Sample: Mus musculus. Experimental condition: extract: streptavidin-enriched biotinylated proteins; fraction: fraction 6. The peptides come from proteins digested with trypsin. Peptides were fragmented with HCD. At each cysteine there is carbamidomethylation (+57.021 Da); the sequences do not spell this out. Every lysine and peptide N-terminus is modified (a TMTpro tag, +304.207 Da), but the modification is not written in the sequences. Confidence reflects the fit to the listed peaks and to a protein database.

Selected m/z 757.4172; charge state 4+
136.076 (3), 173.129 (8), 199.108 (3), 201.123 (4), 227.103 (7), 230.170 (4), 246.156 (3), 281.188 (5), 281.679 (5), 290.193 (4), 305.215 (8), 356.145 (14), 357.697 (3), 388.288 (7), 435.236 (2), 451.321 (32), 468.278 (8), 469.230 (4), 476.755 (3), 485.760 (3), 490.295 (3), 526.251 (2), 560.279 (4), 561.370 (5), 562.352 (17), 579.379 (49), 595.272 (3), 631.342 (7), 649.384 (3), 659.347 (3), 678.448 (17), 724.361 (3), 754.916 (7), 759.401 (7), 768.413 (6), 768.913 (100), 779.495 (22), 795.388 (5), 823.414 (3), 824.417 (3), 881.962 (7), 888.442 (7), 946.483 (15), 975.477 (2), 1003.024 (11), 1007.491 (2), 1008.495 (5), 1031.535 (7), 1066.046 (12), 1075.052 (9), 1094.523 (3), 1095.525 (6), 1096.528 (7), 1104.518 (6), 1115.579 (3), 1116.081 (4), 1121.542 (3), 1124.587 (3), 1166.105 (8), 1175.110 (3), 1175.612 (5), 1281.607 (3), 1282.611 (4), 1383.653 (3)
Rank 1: YYQESEKPEELGSVTVQK (confidence 0.99)
Modifications: only the fixed ones; Elemental formula: C117[13C]21H219N25[15N]6O43; Protein's organism: Mus musculus; Measured neutral mass: 3025.640 Da
Fragment assignments:
immonium Y: 136.076
VT-CO internal: 173.129
PE-CO internal: 199.108
VT internal: 201.123
PE internal: 227.103
y2-NH3 2+: 281.679
y2 2+: 290.193
whole tag: 305.215
PEE internal: 356.145
y1: 451.321
b1: 468.278
PEEL internal: 469.230
PEELG internal: 526.251
y2-H2O: 561.370
y2-NH3: 562.352
y2: 579.379
b2: 631.342
SEK internal: 649.384
y3: 678.448
b3: 759.401
b7 2+: 768.913
y4: 779.495
b9 2+: 881.962
b4: 888.442
b10 2+: 946.483
b5: 975.477
b11 2+: 1003.024
b12 2+: 1031.535
b13-H2O 2+: 1066.046
b13 2+: 1075.052
b6: 1104.518
b14-H2O 2+: 1115.579
b14-NH3 2+: 1116.081
b14 2+: 1124.587
b15-H2O 2+: 1166.105
b15 2+: 1175.110
b15 2+ iso1: 1175.612